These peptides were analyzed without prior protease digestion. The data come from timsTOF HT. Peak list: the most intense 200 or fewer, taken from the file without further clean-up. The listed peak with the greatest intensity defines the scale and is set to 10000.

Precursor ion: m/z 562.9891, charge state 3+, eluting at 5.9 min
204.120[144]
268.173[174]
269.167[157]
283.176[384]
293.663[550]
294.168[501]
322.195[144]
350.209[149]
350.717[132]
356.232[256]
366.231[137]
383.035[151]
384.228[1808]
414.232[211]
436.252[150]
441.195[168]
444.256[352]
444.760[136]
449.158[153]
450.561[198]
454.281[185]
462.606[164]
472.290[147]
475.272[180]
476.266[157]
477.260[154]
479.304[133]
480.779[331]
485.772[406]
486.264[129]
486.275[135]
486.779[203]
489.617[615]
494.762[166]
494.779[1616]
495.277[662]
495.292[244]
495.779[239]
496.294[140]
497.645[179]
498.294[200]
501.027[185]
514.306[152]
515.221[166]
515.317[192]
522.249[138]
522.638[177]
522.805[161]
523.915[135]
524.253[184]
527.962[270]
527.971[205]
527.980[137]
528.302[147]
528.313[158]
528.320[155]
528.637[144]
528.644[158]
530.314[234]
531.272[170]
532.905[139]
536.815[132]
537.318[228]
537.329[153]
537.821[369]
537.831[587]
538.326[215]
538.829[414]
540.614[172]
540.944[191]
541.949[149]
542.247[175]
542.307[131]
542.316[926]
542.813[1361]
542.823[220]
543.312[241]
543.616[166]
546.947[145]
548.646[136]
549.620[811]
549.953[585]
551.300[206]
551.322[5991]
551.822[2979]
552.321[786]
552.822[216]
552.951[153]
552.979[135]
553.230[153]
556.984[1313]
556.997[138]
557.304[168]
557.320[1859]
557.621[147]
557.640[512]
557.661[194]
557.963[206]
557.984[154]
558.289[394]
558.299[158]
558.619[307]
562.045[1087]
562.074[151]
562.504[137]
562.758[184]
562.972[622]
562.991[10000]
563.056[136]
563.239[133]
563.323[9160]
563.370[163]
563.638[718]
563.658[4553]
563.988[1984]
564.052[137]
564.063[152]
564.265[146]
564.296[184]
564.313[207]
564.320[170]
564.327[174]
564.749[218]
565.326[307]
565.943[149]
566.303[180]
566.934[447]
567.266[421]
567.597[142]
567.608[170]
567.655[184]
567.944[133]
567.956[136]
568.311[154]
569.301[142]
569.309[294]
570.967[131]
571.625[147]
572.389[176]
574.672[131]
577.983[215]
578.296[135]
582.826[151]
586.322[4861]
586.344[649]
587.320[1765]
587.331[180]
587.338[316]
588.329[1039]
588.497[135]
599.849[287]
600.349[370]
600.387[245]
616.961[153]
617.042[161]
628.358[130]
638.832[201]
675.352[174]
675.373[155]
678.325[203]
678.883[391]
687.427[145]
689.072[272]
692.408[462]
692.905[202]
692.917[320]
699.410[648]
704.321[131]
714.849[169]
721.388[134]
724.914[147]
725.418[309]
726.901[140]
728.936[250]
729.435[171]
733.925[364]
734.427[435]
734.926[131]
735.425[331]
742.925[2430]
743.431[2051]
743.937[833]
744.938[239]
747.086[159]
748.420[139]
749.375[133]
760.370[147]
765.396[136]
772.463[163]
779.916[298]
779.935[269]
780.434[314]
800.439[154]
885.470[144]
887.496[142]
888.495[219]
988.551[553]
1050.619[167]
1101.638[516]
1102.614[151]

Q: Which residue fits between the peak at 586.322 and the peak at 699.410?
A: For a gap of 113.088, the match is leucine or isoleucine (L/I), with residue mass 113.084.

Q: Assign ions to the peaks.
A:
586.322: y6
293.663: y6^2
699.410: y7 +I
350.209: y7^2
436.252: y9^2 +AT
779.935: y16^2
472.290: b5
600.387: b6 +K
687.427: b7 +S
887.496: b9 +EA
444.256: b9^2
988.551: b10 +T
494.779: b10^2
1101.638: b11 +I
551.322: b11^2
599.849: b12^2 +P
628.358: b13^2 +G
692.408: b14^2 +K
742.925: b15^2 +T
568.311: y6-H2O
569.301: y6-NH3
454.281: b5-H2O
485.772: b10-H2O^2
486.264: b10-NH3^2
542.316: b11-H2O^2
542.813: b11-NH3^2
733.925: b15-H2O^2
734.427: b15-NH3^2
572.389: a6
556.984: precursor-H2O^3
557.320: precursor-NH3^3
562.991: precursor^3
384.228: PGKT internal
444.760: b9^2 iso1
486.275: b10-H2O^2 iso1
495.277: b10^2 iso1
495.779: b10^2 iso2
543.312: b11-NH3^2 iso1
551.822: b11^2 iso1
552.321: b11^2 iso2
552.822: b11^2 iso3
563.323: precursor^3 iso1
563.658: precursor^3 iso2
563.988: precursor^3 iso3
587.320: y6 iso1
587.331: y6 iso1
588.329: y6 iso2
600.349: b12^2 iso1
692.905: b14^2 iso1
734.926: b15-NH3^2 iso1
743.431: b15^2 iso1
743.937: b15^2 iso2
780.434: y16^2 iso1

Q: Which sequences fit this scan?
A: KGASKKSEATIPGKTPS
Match confidence: 0.99

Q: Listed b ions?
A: b5, b6, b7, b9, b10, b11, b12, b13, b14 and b15.

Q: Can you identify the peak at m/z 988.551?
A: Ion: b10. m/z: 988.551. Corresponds to the first 10 residues (KGASKKSEAT), charge 1+.

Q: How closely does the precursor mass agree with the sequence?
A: Theory gives m/z 562.9843; the error is then +8.5 ppm.